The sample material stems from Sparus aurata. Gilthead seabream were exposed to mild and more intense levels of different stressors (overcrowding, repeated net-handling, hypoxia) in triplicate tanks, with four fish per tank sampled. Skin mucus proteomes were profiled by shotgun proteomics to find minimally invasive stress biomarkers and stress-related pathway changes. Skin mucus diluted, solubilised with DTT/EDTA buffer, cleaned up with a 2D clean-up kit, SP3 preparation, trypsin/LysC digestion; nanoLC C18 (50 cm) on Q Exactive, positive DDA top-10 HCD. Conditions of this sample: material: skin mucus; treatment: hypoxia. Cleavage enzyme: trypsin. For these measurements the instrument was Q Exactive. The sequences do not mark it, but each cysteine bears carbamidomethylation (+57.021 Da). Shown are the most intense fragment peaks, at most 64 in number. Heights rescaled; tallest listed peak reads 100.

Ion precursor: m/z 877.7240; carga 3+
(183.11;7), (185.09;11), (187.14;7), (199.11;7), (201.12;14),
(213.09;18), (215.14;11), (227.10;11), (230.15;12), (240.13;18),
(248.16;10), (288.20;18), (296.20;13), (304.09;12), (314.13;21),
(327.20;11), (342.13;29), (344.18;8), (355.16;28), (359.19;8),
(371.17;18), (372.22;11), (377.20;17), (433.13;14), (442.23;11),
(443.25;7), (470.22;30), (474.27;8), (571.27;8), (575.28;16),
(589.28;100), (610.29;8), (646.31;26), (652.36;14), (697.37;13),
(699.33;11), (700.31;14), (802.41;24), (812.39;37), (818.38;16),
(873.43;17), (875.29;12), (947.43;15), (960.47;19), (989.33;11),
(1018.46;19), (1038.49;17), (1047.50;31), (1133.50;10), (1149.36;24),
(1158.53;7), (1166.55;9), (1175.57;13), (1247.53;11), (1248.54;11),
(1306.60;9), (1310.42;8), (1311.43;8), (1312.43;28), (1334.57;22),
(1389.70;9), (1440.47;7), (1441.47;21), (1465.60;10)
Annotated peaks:
- 248.16: y2
- 377.20: y3
- 589.28: y5
- 818.38: y7
- 947.43: y8
- 1018.46: y9
- 1133.50: y10
- 1247.53: y11
- 1334.57: y12
- 1465.60: y13
- 213.09: b2
- 314.13: b3
- 442.23: b4
- 652.36: b6
- 812.39: b7
- 1038.49: b9
- 1166.55: b10
- 230.15: y2-H2O
- 359.19: y3-H2O
- 571.27: y5-H2O
- 699.33: y6-H2O
- 700.31: y6-NH3
- 185.09: a2
- 199.11: internal PT
- 227.10: internal PE
- 327.20: internal PTK
- 342.13: internal PDE
- 355.16: internal PEQ
- 371.17: internal PIC
- 470.22: internal PDEK
- 697.37: internal PTKPIC
- 1248.54: y11 M+1
Peptide call: DPTKPICPEQMSNDAETQPDEKT
Match confidence: near certain, 99%
Also possible: none
Modifications: only the fixed ones; Formula: C107H171N29O44S2; Theoretical neutral mass: 2630.1476 Da; Bond coverage: 16 of 22; Precursor neutral mass: 2630.150 Da